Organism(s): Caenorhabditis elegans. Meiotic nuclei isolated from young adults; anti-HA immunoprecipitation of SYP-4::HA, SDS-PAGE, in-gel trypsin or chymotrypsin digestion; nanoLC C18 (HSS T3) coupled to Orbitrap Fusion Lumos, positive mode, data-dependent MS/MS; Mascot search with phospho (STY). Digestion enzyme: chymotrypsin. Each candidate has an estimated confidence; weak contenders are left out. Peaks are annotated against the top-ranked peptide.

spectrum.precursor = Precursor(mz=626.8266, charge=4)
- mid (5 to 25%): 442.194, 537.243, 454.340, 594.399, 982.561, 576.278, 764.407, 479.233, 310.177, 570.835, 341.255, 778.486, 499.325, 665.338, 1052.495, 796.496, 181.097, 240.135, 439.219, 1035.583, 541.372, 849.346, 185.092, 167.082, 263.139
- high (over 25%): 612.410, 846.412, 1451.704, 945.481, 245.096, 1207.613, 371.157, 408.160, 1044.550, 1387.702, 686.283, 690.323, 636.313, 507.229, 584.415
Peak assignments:
- 612.41: b_6
- 846.41: y_7
- 1451.70: y_12
- 945.48: y_8
- 245.10: internal-PM(+15.99)
- 1207.61: y_10
- 371.16: internal-PSAD
- 408.16: internal-PM(+15.99)Y
- 1044.55: y_9
- 1387.70: y_12-CH4SO
- 690.32: y_5
- 507.23: internal-PM(+15.99)YV
- 584.42: a_6
- 442.19: internal-PSADA
- 454.34: b_4
- 594.40: b_6-H2O
- 982.56: b_10
- 576.28: y_4
- 310.18: y_2
- 341.26: b_3
- 778.49: b_8-H2O
- 796.50: b_8
- 439.22: y_3
- 1035.58: b_11-H2O
- 541.37: b_5
- 185.09: internal-PS
- 167.08: internal-PS-H2O
- 263.14: internal-YV
Best candidate: KVIISAPSADAPM(+15.99)YVVGVNHEKY
Chance of being right: 0.99
Modified residues: oxidation on M13 | Calculated mass: 2503.2781 Da | Mass error: -0.3 ppm | Bond coverage: 15 of 22 | Neutral mass: 2503.277 Da | Termini: one end was not made by the enzyme